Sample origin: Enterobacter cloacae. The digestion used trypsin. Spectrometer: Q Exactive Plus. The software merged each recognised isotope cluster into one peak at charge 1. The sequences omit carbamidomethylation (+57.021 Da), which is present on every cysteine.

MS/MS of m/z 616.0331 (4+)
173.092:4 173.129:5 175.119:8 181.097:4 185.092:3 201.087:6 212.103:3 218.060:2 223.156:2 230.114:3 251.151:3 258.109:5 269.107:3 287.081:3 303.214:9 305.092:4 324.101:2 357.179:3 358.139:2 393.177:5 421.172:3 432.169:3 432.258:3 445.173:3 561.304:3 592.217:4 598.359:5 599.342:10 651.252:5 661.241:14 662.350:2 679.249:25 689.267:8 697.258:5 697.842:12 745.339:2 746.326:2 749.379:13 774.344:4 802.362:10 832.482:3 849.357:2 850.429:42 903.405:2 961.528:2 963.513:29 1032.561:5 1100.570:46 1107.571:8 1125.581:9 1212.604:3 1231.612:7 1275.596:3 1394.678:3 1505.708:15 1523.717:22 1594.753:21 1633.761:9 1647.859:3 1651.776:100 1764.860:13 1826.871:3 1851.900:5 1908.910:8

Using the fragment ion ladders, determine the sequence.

Precursor neutral mass is 2460.103 Da (m/z 616.0331, charge state 4+).

y ions, from the C-terminus, starting at water plus a proton (19.018):
y1 175.119: +156.101 = R
y2 303.214: +128.095 = K
y3 432.258: +129.044 = E
y4 561.304: +129.046 = E
y5 662.350: +101.046 = T
y6 749.379: +87.029 = S
y7 850.429: +101.050 = T
y8 963.513: +113.084 = L/I
y9 1100.570: +137.057 = H
y10 1231.612: +131.042 = M
y11 1394.678: +163.066 = Y
y12 1523.717: +129.039 = E
y13 1594.753: +71.036 = A
y14 1651.776: +57.023 = G
y15 1764.860: +113.084 = L/I
y16 1851.900: +87.040 = S
y17 1908.910: +57.010 = G
From the last y ion to the intact peptide (MH+): 552.20 = residues not identified by this step

In the b series, reading runs from the N-terminus and begins at a proton (1.007):
b2 230.114: +229.107 = a gap that may be Q + T (this step gives no order)
b3 393.177: +163.063 = Y
b? 697.258: +304.081 = residues not identified by this step

Across the two ladders, b 393.177 to the complement of y 1908.910: 160.03 = C(+57.02)

That gives [gap 229.107]YCGSLGAEYMHLTSTEEKR; these steps do not settle the rest. Mass does not tell L from I, so L stands for either.

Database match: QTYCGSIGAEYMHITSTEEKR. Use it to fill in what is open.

Gap 229.107 -> QT (229.106)
Whole peptide: calculated 2460.105 Da, measured 2460.103.

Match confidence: 99%
Peak assignments: 173.092 -> int AE-CO | 175.119 -> y1 | 201.087 -> int AE | 212.103 -> b2-H2O | 218.060 -> int CG | 223.156 -> int HI-CO | 230.114 -> b2 | 251.151 -> int HI | 258.109 -> int GAE | 269.107 -> int MH | 287.081 -> int CGS-H2O | 303.214 -> y2 | 305.092 -> int CGS | 324.101 -> int YC | 393.177 -> b3 | 421.172 -> int GAEY | 432.169 -> int YMH | 432.258 -> y3 | 561.304 -> y4 | 592.217 -> b5-H2O | 662.350 -> y5 | 679.249 -> b6-H2O | 697.258 -> b6 | 697.842 -> y11++ | 749.379 -> y6 | 849.357 -> b8-H2O | 850.429 -> y7 | 963.513 -> y8 | 1100.570 -> y9 | 1231.612 -> y10 | 1394.678 -> y11 | 1505.708 -> y12-H2O | 1523.717 -> y12 | 1594.753 -> y13 | 1633.761 -> y14-H2O | 1651.776 -> y14 | 1764.860 -> y15 | 1851.900 -> y16 | 1908.910 -> y17